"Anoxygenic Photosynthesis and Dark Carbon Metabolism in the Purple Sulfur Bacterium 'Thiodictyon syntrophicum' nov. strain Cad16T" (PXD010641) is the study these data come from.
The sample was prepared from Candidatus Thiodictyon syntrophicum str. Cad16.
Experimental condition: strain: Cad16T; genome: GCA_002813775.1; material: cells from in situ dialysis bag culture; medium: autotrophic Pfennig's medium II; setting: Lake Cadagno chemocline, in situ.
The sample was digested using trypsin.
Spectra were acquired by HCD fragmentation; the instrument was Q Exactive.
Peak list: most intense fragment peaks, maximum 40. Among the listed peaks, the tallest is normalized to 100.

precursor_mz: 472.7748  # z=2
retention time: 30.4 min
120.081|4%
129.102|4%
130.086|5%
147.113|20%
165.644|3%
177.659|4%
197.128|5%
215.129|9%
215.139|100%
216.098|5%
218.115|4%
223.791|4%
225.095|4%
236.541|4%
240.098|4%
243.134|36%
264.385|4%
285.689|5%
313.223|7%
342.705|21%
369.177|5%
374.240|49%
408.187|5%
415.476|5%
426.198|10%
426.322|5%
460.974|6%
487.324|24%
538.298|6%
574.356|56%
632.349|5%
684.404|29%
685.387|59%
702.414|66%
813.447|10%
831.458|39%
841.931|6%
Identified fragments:
* 147.113 = y1
* 374.240 = y4
* 487.324 = y5
* 574.356 = y6
* 702.414 = y7
* 831.458 = y8
* 243.134 = b2
* 129.102 = y1-H2O
* 130.086 = y1-NH3
* 684.404 = y7-H2O
* 685.387 = y7-NH3
* 342.705 = y7-H2O^2
* 813.447 = y8-H2O
* 215.139 = a2
* 216.098 = int(QS)
Potential peptides:
#1 LEQSLGGIK, probability 0.99
Calculated mass: 943.5338 Da | Precursor error: +1.3 ppm | Share of listed intensity explained: 82% | Bonds covered: 6 of 8 | Protein: Small ribosomal subunit protein uS2 (rpsB, A0A2K8UD08) | Protein positions: 144-152 | Organism: Candidatus Thiodictyon | Precursor neutral mass: 943.535 Da